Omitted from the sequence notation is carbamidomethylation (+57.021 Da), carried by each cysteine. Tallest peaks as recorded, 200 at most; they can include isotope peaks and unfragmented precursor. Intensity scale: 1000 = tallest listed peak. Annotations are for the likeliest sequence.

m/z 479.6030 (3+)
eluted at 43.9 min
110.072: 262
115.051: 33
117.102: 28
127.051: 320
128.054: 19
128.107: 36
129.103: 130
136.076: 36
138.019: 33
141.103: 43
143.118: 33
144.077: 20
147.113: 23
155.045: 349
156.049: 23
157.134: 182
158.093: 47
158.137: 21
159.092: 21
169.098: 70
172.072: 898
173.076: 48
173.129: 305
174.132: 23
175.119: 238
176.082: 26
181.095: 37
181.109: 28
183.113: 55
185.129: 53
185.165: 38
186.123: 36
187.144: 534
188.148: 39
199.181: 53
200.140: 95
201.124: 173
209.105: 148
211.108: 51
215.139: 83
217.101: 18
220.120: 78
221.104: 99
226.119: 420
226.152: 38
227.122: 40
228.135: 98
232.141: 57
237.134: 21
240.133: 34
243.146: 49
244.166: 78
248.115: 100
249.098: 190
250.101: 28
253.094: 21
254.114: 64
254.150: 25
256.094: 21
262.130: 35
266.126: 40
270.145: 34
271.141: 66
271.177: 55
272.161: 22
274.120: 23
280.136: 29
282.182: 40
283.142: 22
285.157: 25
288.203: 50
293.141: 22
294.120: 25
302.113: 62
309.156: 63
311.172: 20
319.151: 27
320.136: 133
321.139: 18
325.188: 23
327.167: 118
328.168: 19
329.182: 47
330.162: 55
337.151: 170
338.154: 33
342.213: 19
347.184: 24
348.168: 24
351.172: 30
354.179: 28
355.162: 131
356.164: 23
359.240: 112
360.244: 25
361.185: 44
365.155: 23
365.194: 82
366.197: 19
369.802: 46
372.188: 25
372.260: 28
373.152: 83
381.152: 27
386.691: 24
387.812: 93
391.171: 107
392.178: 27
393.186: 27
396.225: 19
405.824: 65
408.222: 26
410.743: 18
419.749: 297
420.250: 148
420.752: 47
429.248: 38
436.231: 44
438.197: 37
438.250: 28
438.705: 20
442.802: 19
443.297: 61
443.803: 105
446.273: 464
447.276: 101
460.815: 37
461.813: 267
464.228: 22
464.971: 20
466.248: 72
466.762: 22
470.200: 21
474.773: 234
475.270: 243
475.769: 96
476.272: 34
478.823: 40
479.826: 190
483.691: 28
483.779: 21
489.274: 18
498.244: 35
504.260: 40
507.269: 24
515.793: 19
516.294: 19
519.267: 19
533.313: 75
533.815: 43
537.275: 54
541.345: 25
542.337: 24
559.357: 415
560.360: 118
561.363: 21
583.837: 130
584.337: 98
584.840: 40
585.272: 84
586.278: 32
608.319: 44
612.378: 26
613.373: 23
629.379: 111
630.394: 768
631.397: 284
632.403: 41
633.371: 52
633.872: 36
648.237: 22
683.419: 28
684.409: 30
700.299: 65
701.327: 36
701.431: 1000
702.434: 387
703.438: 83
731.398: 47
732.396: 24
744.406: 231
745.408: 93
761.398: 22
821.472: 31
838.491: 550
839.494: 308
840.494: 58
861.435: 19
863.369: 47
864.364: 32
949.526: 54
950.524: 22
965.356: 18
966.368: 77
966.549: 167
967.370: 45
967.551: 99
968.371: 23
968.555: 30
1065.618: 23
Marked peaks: 175.119: y1 +R; 288.203: y2 +L; 359.240: y3 +A; 446.273: y4 +S; 559.357: y5 +L; 630.394: y6 +A; 701.431: y7 +A; 838.491: y8 +H; 419.749: y8²⁺; 966.549: y9 +Q; 483.779: y9²⁺; 1065.618: y10 +V; 533.313: y10²⁺; 583.837: y11²⁺ +T; 633.371: y12²⁺ +V; 172.072: b2 +GN; 271.141: b3 +V; 372.188: b4 +T; 158.093: y1-NH3; 271.177: y2-NH3; 342.213: y3-NH3; 429.248: y4-NH3; 541.345: y5-H2O; 612.378: y6-H2O; 613.373: y6-NH3; 683.419: y7-H2O; 684.409: y7-NH3; 821.472: y8-NH3; 410.743: y8-H2O²⁺; 949.526: y9-NH3; 474.773: y9-H2O²⁺; 475.270: y9-NH3²⁺; 155.045: b2-NH3; 254.114: b3-NH3; 354.179: b4-H2O; 355.162: b4-NH3; 144.077: a2; 243.146: a3; 157.134: internal-AL-CO; 173.129: internal-VT-CO; 181.109: internal-HA-CO; 183.113: internal-VT-H2O; 185.129: internal-AL; 200.140: internal-VQ-CO; 201.124: internal-VT; 209.105: internal-HA; 228.135: internal-VQ; 254.150: internal-ALS-H2O; 266.126: internal-QH; 272.161: internal-ALS; 311.172: internal-TVQ-H2O; 329.182: internal-TVQ; 365.194: internal-VQH; 436.231: internal-VQHA; 110.072: imm(H); 156.049: b2-NH3+i; 158.137: internal-AL-CO+i; 173.076: b2+i; 174.132: internal-VT-CO+i; 356.164: b4-NH3+i; 360.244: y3+i; 366.197: internal-VQH+i; 420.250: y8²⁺+i; 420.752: y8²⁺+2i; 447.276: y4+i; 475.769: y9-NH3²⁺+i; 476.272: y9-NH3²⁺+2i; 533.815: y10²⁺+i; 560.360: y5+i; 561.363: y5+2i; 584.337: y11²⁺+i; 584.840: y11²⁺+2i; 631.397: y6+i; 632.403: y6+2i; 633.872: y12²⁺+i; 702.434: y7+i; 703.438: y7+2i; 839.494: y8+i; 840.494: y8+2i; 950.524: y9-NH3+i; 967.551: y9+i; 968.555: y9+2i
Leading candidate: GNVTVQHAALSALR, probability 0.99
Calculated monoisotopic mass: 1435.7896 Da
Explained intensity: 61%
From protein: Rap1 GTPase-GDP dissociation stimulator 1 (RAP1GDS1, P52306)
Taxon: Homo sapiens
Neutral mass: 1435.787 Da
Order taken from the database: G1-N2

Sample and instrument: Derived from Homo sapiens. Fragmentation type: HCD.